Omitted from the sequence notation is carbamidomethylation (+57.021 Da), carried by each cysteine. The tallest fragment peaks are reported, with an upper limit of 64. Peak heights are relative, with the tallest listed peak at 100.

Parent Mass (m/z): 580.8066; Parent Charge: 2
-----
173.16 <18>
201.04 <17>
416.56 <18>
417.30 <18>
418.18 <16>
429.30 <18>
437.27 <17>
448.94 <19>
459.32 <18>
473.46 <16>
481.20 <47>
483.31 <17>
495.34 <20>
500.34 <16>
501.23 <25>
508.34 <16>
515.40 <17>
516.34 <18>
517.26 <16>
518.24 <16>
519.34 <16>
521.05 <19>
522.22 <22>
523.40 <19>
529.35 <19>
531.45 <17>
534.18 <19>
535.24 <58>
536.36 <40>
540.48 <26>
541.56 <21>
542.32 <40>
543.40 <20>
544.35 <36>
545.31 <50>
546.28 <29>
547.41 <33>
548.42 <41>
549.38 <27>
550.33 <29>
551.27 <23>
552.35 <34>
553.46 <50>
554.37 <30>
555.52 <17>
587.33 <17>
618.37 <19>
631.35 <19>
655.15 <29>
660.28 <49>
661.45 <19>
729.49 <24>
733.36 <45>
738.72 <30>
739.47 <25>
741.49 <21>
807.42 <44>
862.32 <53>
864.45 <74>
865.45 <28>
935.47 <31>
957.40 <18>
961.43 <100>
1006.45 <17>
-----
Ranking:
1) GPAAGFTQQVGK | 99%
Formula: C51H81N15O16 | Explained intensity: 20% | Protein's organism: Trypanosoma cruzi | Observed mass: 1159.599 Da | Residues whose order the peaks leave open: T7-V10, G11-K12
Peaks accounted for: 483.31 (b6-H2O+); 501.23 (b6+); 552.35 (y11++); 660.28 (y6+); 661.45 (y6+ iso1); 807.42 (y7+); 864.45 (y8+); 865.45 (y8+ iso1); 935.47 (y9+); 957.40 (b10+); 1006.45 (y10+)

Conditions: The origin of the sample is Trypanosoma cruzi Dm28c. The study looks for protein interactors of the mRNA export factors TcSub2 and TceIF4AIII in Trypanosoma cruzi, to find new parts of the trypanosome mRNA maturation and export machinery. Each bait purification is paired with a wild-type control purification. The sample was digested using trypsin. The data come from LTQ Orbitrap XL ETD. MS2 resolution: low (0.5 m/z tolerance).